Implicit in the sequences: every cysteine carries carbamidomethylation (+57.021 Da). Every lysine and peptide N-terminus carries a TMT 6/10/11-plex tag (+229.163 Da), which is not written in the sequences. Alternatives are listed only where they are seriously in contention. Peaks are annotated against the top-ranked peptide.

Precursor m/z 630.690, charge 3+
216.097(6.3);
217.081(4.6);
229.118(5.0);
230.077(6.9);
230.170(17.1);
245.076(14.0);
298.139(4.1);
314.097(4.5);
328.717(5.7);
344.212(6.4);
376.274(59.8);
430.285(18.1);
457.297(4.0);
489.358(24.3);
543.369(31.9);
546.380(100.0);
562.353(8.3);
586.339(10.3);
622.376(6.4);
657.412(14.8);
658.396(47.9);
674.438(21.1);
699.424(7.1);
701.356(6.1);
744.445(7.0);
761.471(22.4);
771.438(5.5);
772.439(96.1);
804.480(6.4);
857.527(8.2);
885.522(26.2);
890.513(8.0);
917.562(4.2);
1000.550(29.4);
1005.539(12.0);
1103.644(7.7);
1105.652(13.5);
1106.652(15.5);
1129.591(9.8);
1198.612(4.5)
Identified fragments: 376.274 (y1+) | 489.358 (y2+) | 546.380 (y3+) | 674.438 (y4+) | 761.471 (y5+) | 890.513 (y6+) | 1005.539 (y7+) | 430.285 (b2+) | 543.369 (b3+) | 658.396 (b4+) | 772.439 (b5+) | 885.522 (b6+) | 1000.550 (b7+) | 1129.591 (b8+) | 657.412 (y4-NH3+) | 744.445 (y5-NH3+) | 1198.612 (b9-H2O+) | 857.527 (a6+) | 216.097 (internal SQ) | 217.081 (internal ES) | 229.118 (internal ID) | 230.077 (internal DN) | 245.076 (internal DE) | 230.170 (tag ion)
Top candidate: SLIDNIDESQGLK
Estimated confidence: 99%
Other possibilities: none found
Molecular formula: C76[13C]8H142N18[15N]2O28; Monoisotopic mass: 1889.0512 Da; Matched intensity: 84%; Cleavages seen: 11 of 12; From protein: Putative farnesyl pyrophosphate protein (CTHT_0028580, G0S7R8); Residues: 319-331; Organism: Chaetomium thermophilum; Neutral mass: 1889.048 Da

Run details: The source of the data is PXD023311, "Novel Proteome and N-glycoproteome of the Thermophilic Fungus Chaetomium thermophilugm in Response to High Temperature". The sample was prepared from Thermochaetoides thermophila. The sample: strain: CGMCC 3.17990; material: mycelium; medium: CCM medium; time: 3 days growth; temperature: 30, 50 and 55 °C mixed in one TMT set; fraction: 12. Enzymatic digestion was performed using trypsin. Instrument and fragmentation method: Q Exactive Plus, HCD.